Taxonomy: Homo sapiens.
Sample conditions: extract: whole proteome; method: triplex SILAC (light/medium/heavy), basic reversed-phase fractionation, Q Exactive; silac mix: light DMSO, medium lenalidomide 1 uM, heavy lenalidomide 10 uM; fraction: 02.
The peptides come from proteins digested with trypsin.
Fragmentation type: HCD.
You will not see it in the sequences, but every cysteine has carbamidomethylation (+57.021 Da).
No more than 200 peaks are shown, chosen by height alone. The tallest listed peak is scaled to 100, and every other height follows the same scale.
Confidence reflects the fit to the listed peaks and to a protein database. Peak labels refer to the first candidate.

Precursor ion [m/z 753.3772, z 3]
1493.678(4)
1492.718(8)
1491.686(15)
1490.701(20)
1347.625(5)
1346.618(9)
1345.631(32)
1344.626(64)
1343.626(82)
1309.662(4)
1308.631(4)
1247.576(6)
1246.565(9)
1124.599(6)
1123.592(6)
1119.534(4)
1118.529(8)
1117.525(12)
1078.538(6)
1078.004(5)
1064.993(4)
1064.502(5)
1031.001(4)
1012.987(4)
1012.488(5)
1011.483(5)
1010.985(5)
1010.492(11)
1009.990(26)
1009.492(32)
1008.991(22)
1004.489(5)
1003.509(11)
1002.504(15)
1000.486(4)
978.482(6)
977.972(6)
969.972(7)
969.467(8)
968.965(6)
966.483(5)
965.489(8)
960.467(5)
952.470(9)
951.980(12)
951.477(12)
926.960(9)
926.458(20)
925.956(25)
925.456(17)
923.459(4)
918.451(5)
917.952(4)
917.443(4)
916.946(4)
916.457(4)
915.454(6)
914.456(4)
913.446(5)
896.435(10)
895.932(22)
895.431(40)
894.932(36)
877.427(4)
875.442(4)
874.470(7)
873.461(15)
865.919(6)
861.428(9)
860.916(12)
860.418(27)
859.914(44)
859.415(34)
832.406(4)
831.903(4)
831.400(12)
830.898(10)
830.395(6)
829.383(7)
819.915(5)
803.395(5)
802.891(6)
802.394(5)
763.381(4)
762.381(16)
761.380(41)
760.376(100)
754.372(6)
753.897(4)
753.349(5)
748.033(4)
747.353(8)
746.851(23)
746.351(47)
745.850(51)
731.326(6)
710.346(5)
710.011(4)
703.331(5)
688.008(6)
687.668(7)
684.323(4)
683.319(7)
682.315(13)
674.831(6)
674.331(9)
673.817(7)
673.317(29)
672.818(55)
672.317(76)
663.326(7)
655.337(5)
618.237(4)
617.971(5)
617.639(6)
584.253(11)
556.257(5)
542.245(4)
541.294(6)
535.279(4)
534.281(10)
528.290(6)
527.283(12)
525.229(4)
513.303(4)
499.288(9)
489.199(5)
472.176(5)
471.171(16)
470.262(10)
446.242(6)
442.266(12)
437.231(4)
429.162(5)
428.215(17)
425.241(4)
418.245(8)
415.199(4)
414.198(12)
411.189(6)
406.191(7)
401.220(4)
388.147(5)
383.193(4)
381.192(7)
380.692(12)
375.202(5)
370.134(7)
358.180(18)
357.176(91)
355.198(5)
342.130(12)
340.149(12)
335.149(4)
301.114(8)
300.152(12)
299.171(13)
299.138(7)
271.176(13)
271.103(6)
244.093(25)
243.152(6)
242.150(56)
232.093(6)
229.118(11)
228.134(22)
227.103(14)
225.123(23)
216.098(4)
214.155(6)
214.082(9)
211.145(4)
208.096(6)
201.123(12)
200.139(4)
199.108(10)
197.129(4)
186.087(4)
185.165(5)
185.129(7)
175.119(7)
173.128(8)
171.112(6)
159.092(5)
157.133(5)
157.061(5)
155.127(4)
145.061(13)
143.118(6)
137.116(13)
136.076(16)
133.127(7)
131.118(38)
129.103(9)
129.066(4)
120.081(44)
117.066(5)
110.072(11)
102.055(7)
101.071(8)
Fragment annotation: y1+ at 175.12; y2+ at 335.15; y3+ at 406.19; y4+ at 534.28; y5+ at 663.33; y6+ at 760.38; y6++ at 380.69; y7+ at 873.46; y7++ at 437.23; y8+ at 1002.50; y9+ at 1117.53; y10+ at 1246.57; y11+ at 1343.63; y11++ at 672.32; y12+ at 1490.70; y12++ at 745.85; y13++ at 802.39; y14++ at 830.90; y15++ at 859.42; y16++ at 894.93; y17++ at 951.48; y18++ at 1008.99; b2+ at 242.15; b3+ at 357.18; b4+ at 470.26; b5+ at 541.29; b7+ at 655.34; y19-NH3++ at 1064.50; b2-NH3+ at 225.12; b3-NH3+ at 340.15; a2+ at 214.16; a4+ at 442.27; a5+ at 513.30; int(AG) at 129.07; int(GI-CO) at 143.12; int(LA-CO) at 157.13; int(GI) at 171.11; int(LA) at 185.13; int(AGG) at 186.09; int(PE-CO) at 199.11; int(KA) at 200.14; int(DL-CO) at 201.12; int(IP) at 211.15; int(QD-CO) at 216.10; int(PE) at 227.10; int(GGI) at 228.13; int(DL) at 229.12; int(QD) at 244.09; int(LAGG) at 299.17; int(PED) at 342.13; int(PEK) at 355.20; int(GGIF) at 375.20; int(QDLA) at 428.22; int(PEDE) at 471.17; int(FPED) at 489.20; int(PEDEI) at 584.25; imm. Q at 101.07; imm. E at 102.06; imm. F at 120.08; b2+ M+1 at 243.15; b3+ M+1 at 358.18; y6++ M+1 at 381.19; int(PEDE) M+1 at 472.18; y4+ M+1 at 535.28; y11++ M+1 at 672.82; y11++ M+2 at 673.32; y11++ M+3 at 673.82; y12++ M+1 at 746.35; y12++ M+2 at 746.85; y12++ M+3 at 747.35; y6+ M+1 at 761.38; y6+ M+2 at 762.38; y6+ M+3 at 763.38; y13++ M+1 at 802.89; y13++ M+2 at 803.40; y14++ M+1 at 831.40; y14++ M+2 at 831.90; y14++ M+3 at 832.41; y15++ M+1 at 859.91; y15++ M+2 at 860.42; y15++ M+3 at 860.92; y7+ M+1 at 874.47; y16++ M+1 at 895.43; y16++ M+2 at 895.93; y16++ M+3 at 896.44; y17++ M+1 at 951.98; y8+ M+1 at 1003.51; y18++ M+1 at 1009.49; y18++ M+2 at 1009.99; y18++ M+3 at 1010.49; y9+ M+1 at 1118.53; y9+ M+2 at 1119.53; y10+ M+1 at 1247.58; y11+ M+1 at 1344.63; y11+ M+2 at 1345.63
Sequences that fit:
  LQDLAGGIFPEDEIPEKACR [0.99]
Mods: only the fixed ones; Elemental formula: C98H156N26O33S; Bond coverage: 18 of 19; Organism: Homo sapiens